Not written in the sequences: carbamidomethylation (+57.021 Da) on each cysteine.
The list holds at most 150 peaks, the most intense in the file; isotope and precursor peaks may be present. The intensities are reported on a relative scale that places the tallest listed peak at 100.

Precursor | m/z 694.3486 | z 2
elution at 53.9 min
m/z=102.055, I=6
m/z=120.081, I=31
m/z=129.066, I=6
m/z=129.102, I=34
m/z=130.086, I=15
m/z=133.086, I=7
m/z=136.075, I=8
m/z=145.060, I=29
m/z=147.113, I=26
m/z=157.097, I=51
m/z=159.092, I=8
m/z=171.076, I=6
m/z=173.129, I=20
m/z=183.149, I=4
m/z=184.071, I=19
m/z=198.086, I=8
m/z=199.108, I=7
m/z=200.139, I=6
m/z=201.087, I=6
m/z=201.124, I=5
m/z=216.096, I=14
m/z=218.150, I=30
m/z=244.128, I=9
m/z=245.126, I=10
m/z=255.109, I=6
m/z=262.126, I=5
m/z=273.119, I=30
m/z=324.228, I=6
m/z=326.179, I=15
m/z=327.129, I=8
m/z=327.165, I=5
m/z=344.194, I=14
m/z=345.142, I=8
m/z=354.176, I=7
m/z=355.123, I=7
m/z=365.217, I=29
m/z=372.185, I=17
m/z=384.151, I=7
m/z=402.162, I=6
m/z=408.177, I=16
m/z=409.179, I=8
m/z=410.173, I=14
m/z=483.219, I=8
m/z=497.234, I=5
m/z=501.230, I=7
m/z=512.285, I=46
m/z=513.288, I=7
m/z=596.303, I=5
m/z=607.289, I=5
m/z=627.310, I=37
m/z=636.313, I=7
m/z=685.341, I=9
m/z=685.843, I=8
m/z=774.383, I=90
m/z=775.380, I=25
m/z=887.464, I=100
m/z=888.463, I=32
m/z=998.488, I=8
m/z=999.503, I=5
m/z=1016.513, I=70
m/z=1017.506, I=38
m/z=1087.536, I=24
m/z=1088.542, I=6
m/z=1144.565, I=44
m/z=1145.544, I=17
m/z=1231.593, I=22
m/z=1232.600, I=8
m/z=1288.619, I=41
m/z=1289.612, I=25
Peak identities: 147.113 y1 | 218.150 y2 | 365.217 y3 | 512.285 y4 | 627.310 y5 | 774.383 y6 | 887.464 y7 | 1016.513 y8 | 1087.536 y9 | 1144.565 y10 | 1231.593 y11 | 1288.619 y12 | 157.097 b2 | 244.128 b3 | 372.185 b5 | 501.230 b6 | 130.086 y1-NH3 | 200.139 y2-H2O | 201.124 y2-NH3 | 998.488 y8-H2O | 354.176 b5-H2O | 483.219 b6-H2O | 596.303 b7-H2O | 129.102 a2 | 344.194 a5 | 685.341 parent-H2O^2 | 129.066 int. GA | 145.060 int. GS | 198.086 int. SGA-H2O | 201.087 int. AE | 216.096 int. SGA | 273.119 int. GSGA | 345.142 int. SGAE | 410.173 int. FDF | 102.055 immonium E | 120.081 immonium F | 513.288 y4 isotope | 685.843 parent-H2O^2 isotope | 775.380 y6 isotope | 888.463 y7 isotope | 1088.542 y9 isotope | 1232.600 y11 isotope | 1289.612 y12 isotope
Call: VGSGAELFDFFAK (99%)
Mods: none | Chemical formula: C66H94N14O19 | Theoretical neutral mass: 1386.6820 Da | Precursor mass error: +0.5 ppm | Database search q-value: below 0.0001 | Protein: Phosphotransferase (NEZAVI_LOCUS15911, A0A9P0HU66) | Species: Nezara viridula | Stretches of unproven order: none

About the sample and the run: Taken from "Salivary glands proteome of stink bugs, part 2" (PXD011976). The sample is from Nezara viridula. The sample: material: salivary glands; sex and stage: mature female; extract: soluble protein extract, trypsin digest. The digest was prepared with trypsin. These spectra were measured on Q Exactive Plus.